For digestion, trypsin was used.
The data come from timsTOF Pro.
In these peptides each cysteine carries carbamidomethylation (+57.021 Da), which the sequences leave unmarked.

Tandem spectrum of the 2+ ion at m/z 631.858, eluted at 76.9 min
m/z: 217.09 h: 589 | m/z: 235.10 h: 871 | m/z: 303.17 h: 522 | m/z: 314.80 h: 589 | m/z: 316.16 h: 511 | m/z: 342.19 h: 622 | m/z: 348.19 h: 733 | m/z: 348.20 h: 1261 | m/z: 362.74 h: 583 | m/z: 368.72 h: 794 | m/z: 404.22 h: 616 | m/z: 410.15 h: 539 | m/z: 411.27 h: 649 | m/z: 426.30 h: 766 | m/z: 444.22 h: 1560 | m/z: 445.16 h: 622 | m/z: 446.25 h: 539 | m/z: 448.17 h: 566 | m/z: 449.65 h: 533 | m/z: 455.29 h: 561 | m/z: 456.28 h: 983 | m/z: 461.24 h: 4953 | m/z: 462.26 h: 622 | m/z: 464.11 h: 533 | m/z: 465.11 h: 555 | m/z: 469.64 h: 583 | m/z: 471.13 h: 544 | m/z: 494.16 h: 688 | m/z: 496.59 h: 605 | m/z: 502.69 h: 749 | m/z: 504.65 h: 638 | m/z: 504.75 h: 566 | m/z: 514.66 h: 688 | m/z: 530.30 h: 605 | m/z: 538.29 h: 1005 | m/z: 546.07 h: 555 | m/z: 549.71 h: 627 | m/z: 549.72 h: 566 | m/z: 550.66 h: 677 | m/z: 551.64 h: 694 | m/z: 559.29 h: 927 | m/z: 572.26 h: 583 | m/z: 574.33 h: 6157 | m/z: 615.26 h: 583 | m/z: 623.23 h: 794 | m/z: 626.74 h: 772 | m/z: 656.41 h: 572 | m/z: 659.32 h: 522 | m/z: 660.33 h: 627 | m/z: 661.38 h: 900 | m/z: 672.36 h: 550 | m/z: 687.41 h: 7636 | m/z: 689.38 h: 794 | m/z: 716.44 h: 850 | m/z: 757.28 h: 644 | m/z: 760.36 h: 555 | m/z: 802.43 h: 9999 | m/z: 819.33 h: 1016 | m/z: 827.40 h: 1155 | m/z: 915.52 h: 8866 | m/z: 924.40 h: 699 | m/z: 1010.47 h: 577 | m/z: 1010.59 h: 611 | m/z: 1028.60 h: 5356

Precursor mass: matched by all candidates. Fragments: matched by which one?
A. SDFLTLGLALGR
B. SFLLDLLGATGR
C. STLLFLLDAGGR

SFLLDLLGATGR, choice B.

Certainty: 90%
Peak assignments: 235.10: b2, 316.16: y3-NH3, 348.20: b3, 404.22: y4, 444.22: y5-NH3, 461.24: y5, 574.33: y6, 661.38: a6, 687.41: y7, 689.38: b6, 802.43: y8, 915.52: y9, 1010.59: y10-H2O, 1028.60: y10